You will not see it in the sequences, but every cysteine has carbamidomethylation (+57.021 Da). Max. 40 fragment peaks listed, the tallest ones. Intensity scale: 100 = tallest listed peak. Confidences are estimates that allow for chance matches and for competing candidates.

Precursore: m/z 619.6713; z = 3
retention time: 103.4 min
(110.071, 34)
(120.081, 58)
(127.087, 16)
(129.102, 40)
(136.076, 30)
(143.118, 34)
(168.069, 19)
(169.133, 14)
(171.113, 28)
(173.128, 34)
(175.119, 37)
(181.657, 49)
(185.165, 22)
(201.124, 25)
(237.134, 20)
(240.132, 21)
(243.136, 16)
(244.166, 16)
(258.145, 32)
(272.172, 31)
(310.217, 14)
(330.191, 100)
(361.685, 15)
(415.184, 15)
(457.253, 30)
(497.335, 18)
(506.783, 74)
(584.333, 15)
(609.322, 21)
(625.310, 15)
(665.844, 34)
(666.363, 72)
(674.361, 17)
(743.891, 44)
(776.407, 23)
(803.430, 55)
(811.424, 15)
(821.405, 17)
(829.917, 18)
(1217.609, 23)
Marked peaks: y1 = 175.12; y2 = 272.17; y6 = 666.36; y7 = 803.43; y11 = 1217.61; y12(2+) = 665.84; y14(2+) = 743.89; b2 = 171.11; b3 = 258.15; b3-18 = 240.13; a2 = 143.12; int. LDAD = 415.18; imm H = 110.07
Sequence: GLSIGVLDADIHGHSIPR, 0.99
Modifications: none | Molecular formula: C81H133N25O25 | Bond coverage: 9 of 17 | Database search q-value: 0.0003 | Source protein: Iron-sulfur cluster carrier protein (mrp, P9WJN7) | Protein's organism: Mycobacterium tuberculosis | Measured neutral mass: 1855.992 Da

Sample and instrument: Sample species: Mycobacterium tuberculosis H37Rv. The study uses induction of the ribosome-stalling toxin VapC4 in Mycobacterium tuberculosis to find newly synthesized proteins and help annotate open reading frames. A vapC4 expression plasmid was induced (or not) with anhydrotetracycline in a parental strain and a vapBC4 deletion strain, and nascent proteins were labelled and enriched. Proteins were proteolysed with trypsin. Spectra from Orbitrap Eclipse.